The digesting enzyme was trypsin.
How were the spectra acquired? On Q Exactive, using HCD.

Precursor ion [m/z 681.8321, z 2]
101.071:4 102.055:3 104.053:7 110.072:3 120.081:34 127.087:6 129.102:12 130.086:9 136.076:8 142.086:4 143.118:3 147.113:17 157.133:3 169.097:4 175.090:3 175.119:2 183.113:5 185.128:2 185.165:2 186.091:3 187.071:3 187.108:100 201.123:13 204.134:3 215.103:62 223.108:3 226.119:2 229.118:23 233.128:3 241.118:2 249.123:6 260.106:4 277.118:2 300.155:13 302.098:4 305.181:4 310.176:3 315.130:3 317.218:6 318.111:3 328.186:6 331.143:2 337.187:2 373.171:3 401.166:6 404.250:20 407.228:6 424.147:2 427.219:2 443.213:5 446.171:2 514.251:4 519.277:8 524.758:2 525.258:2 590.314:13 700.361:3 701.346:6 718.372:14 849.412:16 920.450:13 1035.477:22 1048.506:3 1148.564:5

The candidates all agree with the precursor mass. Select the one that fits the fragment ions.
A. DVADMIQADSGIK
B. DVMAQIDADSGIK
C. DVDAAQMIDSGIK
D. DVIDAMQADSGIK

D, DVIDAMQADSGIK.

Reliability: 99%
Peak annotations: y1 (147.113), y3 (317.218), y4 (404.250), y5 (519.277), y6 (590.314), y7 (718.372), y8 (849.412), y9 (920.450), y10 (1035.477), y11 (1148.564), b2 (215.103), b3 (328.186), b4 (443.213), b5 (514.251), y1-H2O (129.102), y1-NH3 (130.086), y7-H2O (700.361), y7-NH3 (701.346), b3-H2O (310.176), a2 (187.108), internal DA (187.071), internal ID-CO (201.123), internal ID (229.118), internal MQ (260.106), internal IDA (300.155), internal QAD (315.130), internal DAM (318.111), internal AMQ (331.143), internal DSGI (373.171), internal DAMQ (446.171), imm Q (101.071), imm M (104.053)